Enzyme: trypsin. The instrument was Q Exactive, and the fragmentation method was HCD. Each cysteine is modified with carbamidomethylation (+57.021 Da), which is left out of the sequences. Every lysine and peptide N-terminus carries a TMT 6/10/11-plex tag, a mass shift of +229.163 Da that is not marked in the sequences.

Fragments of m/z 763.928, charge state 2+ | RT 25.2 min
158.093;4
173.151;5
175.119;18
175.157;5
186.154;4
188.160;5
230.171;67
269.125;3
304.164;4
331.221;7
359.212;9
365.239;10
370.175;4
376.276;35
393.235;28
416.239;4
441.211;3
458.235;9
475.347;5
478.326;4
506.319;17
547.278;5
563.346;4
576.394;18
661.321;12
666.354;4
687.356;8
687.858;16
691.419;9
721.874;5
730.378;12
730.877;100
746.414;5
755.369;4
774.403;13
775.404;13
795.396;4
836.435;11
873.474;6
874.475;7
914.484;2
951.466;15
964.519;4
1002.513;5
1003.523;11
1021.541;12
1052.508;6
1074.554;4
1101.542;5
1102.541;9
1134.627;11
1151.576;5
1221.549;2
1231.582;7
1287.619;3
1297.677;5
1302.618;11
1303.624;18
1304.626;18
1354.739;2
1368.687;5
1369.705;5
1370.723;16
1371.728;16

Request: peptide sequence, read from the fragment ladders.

A precursor at m/z 763.928 with charge 2+ means a neutral mass of 1525.841 Da.

y ladder, starting at 19.018 for water plus a proton, read from the C-terminus:
y1 376.276: +357.258 = K(+229.16)
y2 475.347: +99.071 = V
y3 576.394: +101.047 = T
y4 691.419: +115.025 = D
y? 964.519: +273.100 = a gap, perhaps C(+57.02) + L/I, or S + W
y? 1021.541: +57.022 = G
y? 1134.627: +113.086 = L/I
From the last y ion to the intact peptide (MH+): 392.22 = Y with the terminal +229.16

Start at 1.007 (a proton) and follow the b series from the N-terminus:
b1 393.235: +392.228 = Y with the terminal +229.16
b2 506.319: +113.084 = L/I
b3 563.346: +57.027 = G
b? 836.435: +273.089 = a stretch that the mass alone does not identify
b? 951.466: +115.031 = D
b? 1052.508: +101.042 = T
b? 1151.576: +99.068 = V
Subtract the last b ion from the whole peptide (MH+, less water): 357.26 = K(+229.16)

So far the sequence reads YLG<273.089>DTVK, with masses in place of the unread parts. Read L as L or I.

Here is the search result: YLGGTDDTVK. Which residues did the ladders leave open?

Gap 273.089 -> GTD (273.096)
The peptide's calculated mass is 1525.839 Da.

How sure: near certain, 99%
Identified fragments:
376.276 → y1
475.347 → y2
576.394 → y3
691.419 → y4
964.519 → y7
1021.541 → y8
1134.627 → y9
393.235 → b1
506.319 → b2
563.346 → b3
836.435 → b6
951.466 → b7
1052.508 → b8
1151.576 → b9
1003.523 → y8-H2O
365.239 → a1
478.326 → a2
230.171 → cleaved tag
Further peaks fit a co-eluting peptide: EGMNIVEAM[Oxidation]ER (2+, m/z 762.38): y1 175.119, y2 304.164, b2 416.239, b3 547.278, b4 661.321, b5 774.403, b6 873.474, b7 1002.513